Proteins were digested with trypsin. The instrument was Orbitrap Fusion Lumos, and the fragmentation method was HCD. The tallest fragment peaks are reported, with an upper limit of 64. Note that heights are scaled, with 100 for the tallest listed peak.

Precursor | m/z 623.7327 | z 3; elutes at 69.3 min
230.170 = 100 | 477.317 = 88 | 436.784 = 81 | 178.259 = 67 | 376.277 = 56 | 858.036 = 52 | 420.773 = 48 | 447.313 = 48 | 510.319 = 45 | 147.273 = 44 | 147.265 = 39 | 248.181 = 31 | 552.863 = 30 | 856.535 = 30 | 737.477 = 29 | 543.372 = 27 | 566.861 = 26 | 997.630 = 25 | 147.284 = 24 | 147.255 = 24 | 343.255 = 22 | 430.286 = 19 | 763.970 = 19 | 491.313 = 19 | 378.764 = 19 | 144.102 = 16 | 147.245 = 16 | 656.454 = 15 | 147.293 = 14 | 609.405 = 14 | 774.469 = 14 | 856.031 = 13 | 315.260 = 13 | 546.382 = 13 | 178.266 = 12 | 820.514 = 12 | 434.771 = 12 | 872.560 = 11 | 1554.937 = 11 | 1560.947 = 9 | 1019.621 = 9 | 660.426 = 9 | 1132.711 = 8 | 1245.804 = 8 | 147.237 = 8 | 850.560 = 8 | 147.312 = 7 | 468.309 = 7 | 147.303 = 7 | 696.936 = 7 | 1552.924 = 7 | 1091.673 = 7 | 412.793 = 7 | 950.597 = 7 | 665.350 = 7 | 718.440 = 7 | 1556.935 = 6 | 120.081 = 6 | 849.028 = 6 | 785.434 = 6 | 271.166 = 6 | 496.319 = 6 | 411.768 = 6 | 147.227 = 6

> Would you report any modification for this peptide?
Yes. Modification list: a TMT 6/10/11-plex tag on the N-terminus, a TMT 6/10/11-plex tag on K3 and a TMT 6/10/11-plex tag on K10.

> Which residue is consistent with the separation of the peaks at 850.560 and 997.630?
The observed gap, 147.070, agrees with the residue mass of phenylalanine (F), 147.068.

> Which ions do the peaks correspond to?
m/z 230.170: whole tag
m/z 436.784: b4(2+)
m/z 376.277: y1
m/z 510.319: b5(2+)
m/z 737.477: y4
m/z 566.861: b6(2+)
m/z 997.630: y6
m/z 343.255: b1
m/z 763.970: y9(2+)
m/z 315.260: a1
m/z 872.560: b4
m/z 1019.621: b5
m/z 1132.711: b6
m/z 1245.804: b7
m/z 850.560: y5
m/z 696.936: b8(2+)
m/z 120.081: imm(F)

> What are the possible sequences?
(tmt)-IGK(tmt)DFILFTK(tmt) - 99%

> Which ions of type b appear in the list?
b1, b4, b5, b6, b7 and b8.

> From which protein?
MORC family CW-type zinc finger protein 2B-like protein (H671_1g2944, A0A061IPB8), residues 141 to 150; the same sequence is also encoded elsewhere (other genes: 8).

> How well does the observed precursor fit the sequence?
Error +1.0 ppm vs. calculated m/z 623.7321.